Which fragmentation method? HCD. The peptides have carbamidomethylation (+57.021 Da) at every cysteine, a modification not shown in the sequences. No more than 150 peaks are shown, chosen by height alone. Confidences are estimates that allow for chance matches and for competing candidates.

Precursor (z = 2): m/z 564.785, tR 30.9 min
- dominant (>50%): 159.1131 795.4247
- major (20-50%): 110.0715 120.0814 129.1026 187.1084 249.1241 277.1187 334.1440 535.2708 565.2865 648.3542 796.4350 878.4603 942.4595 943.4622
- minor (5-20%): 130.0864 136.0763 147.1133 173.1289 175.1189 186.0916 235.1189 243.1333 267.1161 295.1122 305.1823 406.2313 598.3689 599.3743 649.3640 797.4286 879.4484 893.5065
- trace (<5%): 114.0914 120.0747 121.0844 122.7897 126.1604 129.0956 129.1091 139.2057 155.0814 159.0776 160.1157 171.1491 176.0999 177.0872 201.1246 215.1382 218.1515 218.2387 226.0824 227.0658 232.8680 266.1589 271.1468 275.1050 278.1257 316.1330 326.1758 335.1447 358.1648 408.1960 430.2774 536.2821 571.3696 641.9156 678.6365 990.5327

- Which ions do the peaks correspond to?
  y1 147.1133; y2 218.1515; y3 305.1823; y4 406.2313; y5 535.2708; y6 648.3542; y7 795.4247; y8 942.4595; b2 187.1084; b3 334.1440; y1-H2O 129.1026; y1-NH3 130.0864; y2-NH3 201.1246; y8-CH4SO 878.4603; b3-H2O 316.1330; a2 159.1131; int(SA) 159.0776; int(IE-CO) 215.1382; int(IE) 243.1333; int(M[Oxidation]F-CO) 267.1161; int(M[Oxidation]F) 295.1122; int(M[Oxidation]FI) 408.1960; imm F 120.0814; imm F+i 121.0844; a2+i 160.1157; b3+i 335.1447; y7+i 796.4350; y8+i 943.4622

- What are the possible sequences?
  1. SVM[Oxidation]FIETSAK | 99%

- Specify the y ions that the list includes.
  y1, y2, y3, y4, y5, y6, y7 and y8.

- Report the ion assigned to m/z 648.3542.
  Peak at m/z 648.3542, assigned y6: the last 6 residues (IETSAK), charge 1+.

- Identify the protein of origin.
  Ras-related protein Rab-6B (RAB6B, Q9NRW1), residues 149 to 158.

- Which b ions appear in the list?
  b2 and b3.